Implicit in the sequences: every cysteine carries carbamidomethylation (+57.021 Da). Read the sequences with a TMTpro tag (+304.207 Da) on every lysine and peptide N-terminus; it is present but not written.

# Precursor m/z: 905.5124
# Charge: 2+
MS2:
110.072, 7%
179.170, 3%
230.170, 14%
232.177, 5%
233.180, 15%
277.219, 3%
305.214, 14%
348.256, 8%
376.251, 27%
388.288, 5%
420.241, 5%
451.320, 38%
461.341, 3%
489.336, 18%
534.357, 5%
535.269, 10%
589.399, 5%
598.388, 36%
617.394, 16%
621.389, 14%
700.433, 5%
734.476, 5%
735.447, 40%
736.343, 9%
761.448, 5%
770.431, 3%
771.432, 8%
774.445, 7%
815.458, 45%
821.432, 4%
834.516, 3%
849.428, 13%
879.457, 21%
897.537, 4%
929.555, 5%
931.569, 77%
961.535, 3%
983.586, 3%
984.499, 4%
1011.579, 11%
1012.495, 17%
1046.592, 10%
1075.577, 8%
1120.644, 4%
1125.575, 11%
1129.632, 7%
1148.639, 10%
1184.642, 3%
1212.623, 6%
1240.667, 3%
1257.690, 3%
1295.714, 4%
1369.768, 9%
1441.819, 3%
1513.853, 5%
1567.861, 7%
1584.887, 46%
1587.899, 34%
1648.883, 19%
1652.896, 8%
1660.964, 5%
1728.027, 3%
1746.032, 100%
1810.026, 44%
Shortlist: {"ALQM[Oxidation]DPVHFK": "near certain"}
Formula: C70[13C]14H134N16[15N]4O21S
Monoisotopic mass: 1809.0104 Da
Intensity explained: 52%
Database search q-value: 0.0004
Protein's organism: Python bivittatus
Observed mass: 1809.010 Da
Assignments: {"y1": 451.32, "y2": 598.39, "y3": 735.45, "y4": 834.52, "y5": 931.57, "y6": 1046.59, "b1": 376.25, "b2": 489.34, "b3": 617.39, "b5": 879.46, "b7": 1075.58, "y7-CH4SO": 1129.63, "y8-CH4SO": 1257.69, "b4-CH4SO": 700.43, "b5-CH4SO": 815.46, "b7-CH4SO": 1011.58, "b8-CH4SO": 1148.64, "b9-CH4SO": 1295.71, "a1": 348.26, "a2": 461.34, "a3": 589.40, "precursor": 1810.03, "H immonium": 110.07, "tag ion": 305.21}

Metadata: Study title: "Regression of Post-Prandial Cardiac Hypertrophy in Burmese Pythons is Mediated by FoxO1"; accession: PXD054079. The origin of the sample is Python bivittatus. Sample details: material: heart ventricle tissue; mixed: pooled feeding timepoints (TMT multiplex). Digestion: trypsin. Instrument of acquisition: Q Exactive HF-X. Note that fragments of known charge are reported as if singly charged.